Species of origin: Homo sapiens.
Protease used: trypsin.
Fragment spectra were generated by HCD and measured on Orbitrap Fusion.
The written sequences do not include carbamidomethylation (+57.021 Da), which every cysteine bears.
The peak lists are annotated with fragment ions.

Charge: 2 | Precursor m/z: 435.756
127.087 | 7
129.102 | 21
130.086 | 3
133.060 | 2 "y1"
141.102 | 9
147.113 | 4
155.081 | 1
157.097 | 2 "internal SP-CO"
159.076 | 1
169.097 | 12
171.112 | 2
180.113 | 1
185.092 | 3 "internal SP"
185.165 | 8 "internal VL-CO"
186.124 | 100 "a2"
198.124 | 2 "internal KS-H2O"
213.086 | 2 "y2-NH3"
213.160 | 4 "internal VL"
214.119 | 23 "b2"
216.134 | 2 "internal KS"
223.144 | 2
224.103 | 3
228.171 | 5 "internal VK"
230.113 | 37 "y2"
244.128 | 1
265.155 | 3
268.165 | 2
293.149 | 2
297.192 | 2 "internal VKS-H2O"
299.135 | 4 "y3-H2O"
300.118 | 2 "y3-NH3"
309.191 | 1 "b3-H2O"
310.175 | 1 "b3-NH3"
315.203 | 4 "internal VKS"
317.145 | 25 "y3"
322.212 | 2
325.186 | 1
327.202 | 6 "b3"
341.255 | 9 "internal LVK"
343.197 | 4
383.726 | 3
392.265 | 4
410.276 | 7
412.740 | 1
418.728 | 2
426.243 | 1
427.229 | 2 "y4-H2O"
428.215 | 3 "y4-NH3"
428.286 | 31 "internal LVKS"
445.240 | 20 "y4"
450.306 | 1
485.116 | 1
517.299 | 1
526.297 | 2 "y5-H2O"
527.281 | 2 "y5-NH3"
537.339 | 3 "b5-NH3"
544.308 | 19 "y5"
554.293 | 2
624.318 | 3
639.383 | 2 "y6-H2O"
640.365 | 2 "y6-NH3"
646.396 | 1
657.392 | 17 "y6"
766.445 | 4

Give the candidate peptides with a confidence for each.
- NVLVKSPN [99%]

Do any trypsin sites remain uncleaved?
Missed cleavage count: 1; located after K5.

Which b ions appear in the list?
b2 and b3.

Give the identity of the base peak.
The peak at m/z 186.124 is the ion a2, which here means the first 2 residues (NV), charge 1+, minus CO.

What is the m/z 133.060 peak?
m/z 133.060 is identified as y1, representing the last residue (N), charge 1+.